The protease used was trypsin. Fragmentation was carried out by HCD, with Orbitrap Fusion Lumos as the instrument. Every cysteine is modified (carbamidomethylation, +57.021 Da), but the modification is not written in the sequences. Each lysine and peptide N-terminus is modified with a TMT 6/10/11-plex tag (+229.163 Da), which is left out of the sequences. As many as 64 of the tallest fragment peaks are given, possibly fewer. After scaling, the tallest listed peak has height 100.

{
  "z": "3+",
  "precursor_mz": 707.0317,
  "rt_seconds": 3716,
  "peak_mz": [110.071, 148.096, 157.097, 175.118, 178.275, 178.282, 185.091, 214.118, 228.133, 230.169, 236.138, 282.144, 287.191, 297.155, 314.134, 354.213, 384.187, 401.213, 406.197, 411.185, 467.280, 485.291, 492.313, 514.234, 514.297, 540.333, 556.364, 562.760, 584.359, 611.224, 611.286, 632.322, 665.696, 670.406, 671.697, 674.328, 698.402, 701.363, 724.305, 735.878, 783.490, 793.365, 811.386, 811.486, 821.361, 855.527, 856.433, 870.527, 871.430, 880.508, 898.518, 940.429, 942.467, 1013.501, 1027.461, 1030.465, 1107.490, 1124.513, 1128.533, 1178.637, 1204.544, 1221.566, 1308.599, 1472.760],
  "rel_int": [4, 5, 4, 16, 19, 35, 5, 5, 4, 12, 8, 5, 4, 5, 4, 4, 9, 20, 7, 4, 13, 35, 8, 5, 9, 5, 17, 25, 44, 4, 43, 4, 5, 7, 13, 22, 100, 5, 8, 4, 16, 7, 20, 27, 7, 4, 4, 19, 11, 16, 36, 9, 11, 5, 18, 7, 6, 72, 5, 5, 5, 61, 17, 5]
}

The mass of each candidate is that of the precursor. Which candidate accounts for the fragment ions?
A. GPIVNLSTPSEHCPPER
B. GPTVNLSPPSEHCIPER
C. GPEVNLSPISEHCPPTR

B; GPTVNLSPPSEHCIPER.

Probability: 0.99
Explained peaks:
- 110.071: imm(H)
- 157.097: internal SP-CO
- 175.118: y1+
- 185.091: internal SP
- 214.118: internal VN
- 228.133: internal NL
- 230.169: tag ion
- 282.144: internal SPP
- 287.191: b1+
- 314.134: internal PSE
- 384.187: y3-NH3+
- 401.213: y3+
- 406.197: y6++
- 411.185: internal PPSE
- 467.280: b3-H2O+
- 485.291: b3+
- 514.234: y8++
- 514.297: y4+
- 556.364: a4+
- 562.760: y9++
- 584.359: b4+
- 611.224: internal PSEHC
- 611.286: y10++
- 670.406: a5+
- 674.328: y5+
- 698.402: b5+
- 724.305: internal PSEHCI
- 783.490: a6+
- 811.386: y6+
- 811.486: b6+
- 870.527: a7+
- 880.508: b7-H2O+
- 898.518: b7+
- 940.429: y7+
- 1027.461: y8+
- 1107.490: y9-NH3+
- 1124.513: y9+
- 1204.544: y10-NH3+
- 1221.566: y10+
- 1308.599: y11+